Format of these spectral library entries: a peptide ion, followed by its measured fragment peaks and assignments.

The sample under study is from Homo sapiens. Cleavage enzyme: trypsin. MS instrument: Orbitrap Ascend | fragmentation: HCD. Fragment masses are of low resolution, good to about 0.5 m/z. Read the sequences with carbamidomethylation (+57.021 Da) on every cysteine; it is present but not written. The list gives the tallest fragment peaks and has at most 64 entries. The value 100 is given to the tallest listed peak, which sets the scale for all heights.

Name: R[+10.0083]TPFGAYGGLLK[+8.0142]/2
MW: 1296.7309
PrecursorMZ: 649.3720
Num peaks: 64
136.02 19 imm Y
137.09 44 y(1)-H2O+
155.12 39 y(1)+
167.14 11
185.10 25
213.11 12
217.12 27
235.08 100
236.05 35
242.19 15
250.08 16 b(2)-H2O+
263.07 73
264.09 35
268.07 32 b(2)+ or y(2)+
286.16 12
324.92 14
349.14 16
386.72 14
394.12 32
395.12 24
422.29 13
430.76 25 b(8)++
433.25 38
443.02 11
449.16 16
459.17 20
466.46 11
495.33 17 y(5)+
515.61 11
537.03 11
569.34 12 b(5)+
605.37 16
606.31 13
612.34 14 a(6)+
627.20 27
631.41 13
640.39 57 precursor-H2O++
662.31 70
663.31 71
747.69 25
765.06 14
772.50 15
773.43 48
774.31 33
775.48 13
790.41 75
791.38 97
814.43 11
860.49 14 b(8)+
869.56 12
871.47 13
903.52 30
904.52 67
911.53 12
917.50 89 b(9)+
976.55 16
986.52 14
1002.59 74
1030.57 96 y(10)+
1034.45 14
1035.58 23
1085.62 14
1115.66 46
1143.61 59 b(11)+
Match confidence: 0.99

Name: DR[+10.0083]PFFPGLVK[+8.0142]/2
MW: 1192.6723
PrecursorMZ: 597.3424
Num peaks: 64
120.20 5 imm F
137.16 54 y(1)-H2O+
155.11 44 y(1)+
185.15 4
215.05 5
217.11 3
219.09 3
236.12 4 y(2)-H2O+
240.11 3
245.04 4
254.14 29 a(2)+ or y(2)+
264.08 4 b(2)-H2O+
265.13 19 b(2)-NH3+
268.14 6
282.12 15 b(2)+
339.22 3
367.25 10 y(3)+
385.49 4
392.22 4
405.17 5
414.16 13 b(7)++
456.83 11 y(8)++
470.76 7
498.26 3 a(4)+
508.25 4 b(4)-H2O+
521.37 24 y(5)+
526.30 9 b(4)+
530.62 4
539.79 58 y(9)++
540.83 4
588.45 7 precursor-H2O++
625.43 4
632.35 5
645.39 14 a(5)+
655.39 4 b(5)-H2O+
659.43 3
668.46 7 y(6)+
673.38 44 b(5)+
712.43 10
733.44 11
758.57 4
797.46 9 y(7)-H2O+
799.43 6 a(7)+
825.50 10
826.72 5
827.48 96 b(7)+
828.45 10 b(7)+ iso1
880.49 17
896.64 7
912.54 88 y(8)+
913.51 7 y(8)+ iso1
924.63 7
939.68 4
940.57 100 b(8)+
941.52 7 b(8)+ iso1
942.59 4
979.57 7
1011.60 56 a(9)+
1012.63 6
1037.57 3
1039.62 46 b(9)+
1040.60 3 b(9)+ iso1
1057.57 7
1094.61 4
Match confidence: 0.99

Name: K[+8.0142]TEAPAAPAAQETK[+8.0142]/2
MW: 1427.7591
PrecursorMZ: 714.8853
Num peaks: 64
137.10 34 y(1)-H2O+
155.05 6 y(1)+
169.05 7
220.16 10 b(2)-H2O+
238.08 6
240.13 7
256.17 8 y(2)+
302.07 16
367.16 7
368.16 8 y(3)-NH3+
387.18 6
394.27 10
410.13 7
420.21 9 b(4)-H2O+
433.09 5
438.21 13 b(4)+
440.03 6
479.28 5
481.04 5
489.26 5
492.17 5
495.38 9
496.26 10 y(4)-NH3+ or y(10)++
497.21 7
498.75 6
513.13 11 y(4)+
543.14 5
579.20 7
584.37 7 y(5)+
590.52 5
593.99 6
603.11 6
606.26 9 b(6)+
607.26 13
611.51 5
616.75 5
642.90 7
659.28 8 b(7)-H2O+
663.25 5
665.51 5
669.33 5
674.58 6
677.36 15 b(7)+
678.64 10
705.91 27 precursor-H2O++
728.11 5
735.95 14
748.38 5
752.40 59 y(7)+
787.27 5
803.46 6
823.48 22 y(8)+
845.48 6 b(9)+
894.47 12 y(9)+
916.53 5 b(10)+
973.23 5
991.61 100 y(10)+
992.70 8 y(10)+ iso1
1044.50 5
1062.58 27 y(11)+
1173.65 11 b(12)+
1191.58 21 y(12)+
1274.48 8
1292.63 12 y(13)+
Match confidence: 0.99

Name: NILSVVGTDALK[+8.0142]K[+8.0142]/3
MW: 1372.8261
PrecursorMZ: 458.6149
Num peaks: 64
129.07 11
130.03 11
136.07 13
137.05 30 y(1)-H2O+
141.05 16
143.14 17
155.11 37 y(1)+
159.07 30
171.07 11
183.10 18
185.15 16
187.04 20
199.08 15
200.11 100 a(2)+
201.10 14
228.07 19 b(2)+
282.16 37
291.25 18 y(2)+
298.17 14
300.21 14
324.25 12
338.11 14
346.07 11
374.53 12
395.24 19
396.41 10
410.24 12 b(4)-H2O+
423.24 16
424.25 29 y(8)++
427.20 9
436.19 12
437.32 10
440.30 16
450.07 12
451.23 10
467.38 9
473.92 15 y(9)++
475.32 17 y(4)+
478.10 16
478.94 10
493.35 11
502.39 12
503.34 11
508.29 19
517.33 20 y(10)++
539.33 9
550.36 16
556.27 16
573.68 11
590.43 15 y(5)+
616.42 11
655.42 16
691.46 15 y(6)+
693.30 10
729.64 13
730.48 10
747.52 16
748.51 77 y(7)+
749.33 10 y(7)+ iso1
811.49 9
845.52 11
847.51 70 y(8)+
946.62 12 y(9)+
1033.67 14 y(10)+
Match confidence: 0.99